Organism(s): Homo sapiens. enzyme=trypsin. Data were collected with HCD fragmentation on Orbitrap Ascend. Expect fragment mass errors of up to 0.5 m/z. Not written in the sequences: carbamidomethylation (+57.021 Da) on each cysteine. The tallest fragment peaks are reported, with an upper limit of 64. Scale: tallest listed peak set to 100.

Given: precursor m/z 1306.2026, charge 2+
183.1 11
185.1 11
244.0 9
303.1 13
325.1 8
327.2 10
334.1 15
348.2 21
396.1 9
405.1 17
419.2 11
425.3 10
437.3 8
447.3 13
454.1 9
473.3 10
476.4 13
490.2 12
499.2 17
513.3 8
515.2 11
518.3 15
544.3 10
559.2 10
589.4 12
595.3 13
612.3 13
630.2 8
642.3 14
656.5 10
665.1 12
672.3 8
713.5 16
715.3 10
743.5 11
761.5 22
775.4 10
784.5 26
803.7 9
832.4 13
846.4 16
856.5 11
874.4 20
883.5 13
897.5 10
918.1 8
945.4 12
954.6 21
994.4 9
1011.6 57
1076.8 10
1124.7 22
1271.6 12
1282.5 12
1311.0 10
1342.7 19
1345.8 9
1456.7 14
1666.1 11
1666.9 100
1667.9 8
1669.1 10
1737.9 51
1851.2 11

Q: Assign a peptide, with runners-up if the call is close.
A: LAYVAAGDLAPINAFIGGLAAQEVMK[Label:13C(6)15N(2)], probability 99%

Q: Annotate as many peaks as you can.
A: b2 185.1, b3 348.2, a4 419.2, b4 447.3, a5 490.2, b5 518.3, b6 589.4, y5 642.3, y6 713.5, b8-H2O 743.5, b8 761.5, y7 784.5, a9 846.4, b9-H2O 856.5, b9 874.4, y8 897.5, b10 945.4, y9 954.6, y10-NH3 994.4, y10 1011.6, y11 1124.7, y12 1271.6, y13 1342.7, y14 1456.7, y16 1666.9, y16 iso1 1667.9, y17 1737.9, y18 1851.2

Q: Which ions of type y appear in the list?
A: y5, y6, y7, y8, y9, y10, y11, y12, y13, y14, y16, y17 and y18.